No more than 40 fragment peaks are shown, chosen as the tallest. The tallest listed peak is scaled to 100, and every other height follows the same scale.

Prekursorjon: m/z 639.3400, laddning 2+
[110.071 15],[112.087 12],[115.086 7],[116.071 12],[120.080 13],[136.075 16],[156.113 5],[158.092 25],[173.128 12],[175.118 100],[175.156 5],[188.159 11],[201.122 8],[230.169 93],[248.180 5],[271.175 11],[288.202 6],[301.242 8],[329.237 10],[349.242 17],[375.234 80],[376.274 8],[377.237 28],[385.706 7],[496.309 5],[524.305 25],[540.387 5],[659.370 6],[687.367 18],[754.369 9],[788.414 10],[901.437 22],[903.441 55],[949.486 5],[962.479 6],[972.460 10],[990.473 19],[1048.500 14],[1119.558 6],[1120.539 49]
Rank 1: (tmt)-FFYTDSLR (0.99)
Precursor error: -0.0 ppm
Matched intensity: 78%
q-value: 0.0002
Protein match: DOMON domain-containing protein (NEMVEDRAFT_v1g79900, A7RFN8)
Position in protein: 333-340
Residues the ladder does not order: none
Fragment ions: imm. R-NH3 at 112.087, imm. F at 120.080, imm. Y at 136.075, y1-NH3 at 158.092, int. SL-CO at 173.128, y1 at 175.118, int. SL at 201.122, intact tag at 230.169, y2-NH3 at 271.175, y2 at 288.202, a1 at 349.242, y3 at 375.234, b1 at 377.237, a2 at 496.309, b2 at 524.305, a3 at 659.370, b3 at 687.367, y6 at 754.369, b4 at 788.414, y7 at 901.437, b5 at 903.441, a6 at 962.479, b6-H2O at 972.460, b6 at 990.473

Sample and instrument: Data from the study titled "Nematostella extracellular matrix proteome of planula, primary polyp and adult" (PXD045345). Taxon: Nematostella vectensis. Sample conditions: material: decellularized mesoglea (extracellular matrix). Digestion protease: trypsin. MS/MS acquired on Q Exactive.